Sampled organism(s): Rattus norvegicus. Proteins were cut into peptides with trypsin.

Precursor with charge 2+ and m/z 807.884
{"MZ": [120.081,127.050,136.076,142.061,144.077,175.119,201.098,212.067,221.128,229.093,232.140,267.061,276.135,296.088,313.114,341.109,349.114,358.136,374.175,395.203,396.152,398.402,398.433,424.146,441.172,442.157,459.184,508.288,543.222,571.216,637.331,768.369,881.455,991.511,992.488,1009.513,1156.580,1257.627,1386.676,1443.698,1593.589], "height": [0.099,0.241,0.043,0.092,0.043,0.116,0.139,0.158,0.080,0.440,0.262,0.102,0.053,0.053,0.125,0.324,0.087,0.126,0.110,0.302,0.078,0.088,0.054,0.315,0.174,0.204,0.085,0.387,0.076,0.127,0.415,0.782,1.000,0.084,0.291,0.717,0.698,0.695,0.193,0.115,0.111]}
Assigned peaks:
ion	m/z
y1 +R	175.119
y2 +G	232.140
y3 +Y	395.203
y4 +L	508.288
y5 +E	637.331
y6 +M	768.369
y7 +L	881.455
y8 +Q	1009.513
y9 +F	1156.580
y10 +T	1257.627
y11 +E	1386.676
y12 +G	1443.698
b2 +(cam)-NG	229.093
b3 +E	358.136
b4 +T	459.184
y8-18	991.511
y8-17	992.488
b2-17	212.067
b3-17	341.109
b4-18	441.172
b4-17	442.157
a1	144.077
a2	201.098
internal FQ	276.135
internal LME	374.175
Imm-F	120.081
Imm-Y	136.076
Proposed sequence: (cam)-NGETFQLMELYGR
Confidence in the match: 0.80
Runners-up: something else (0.20)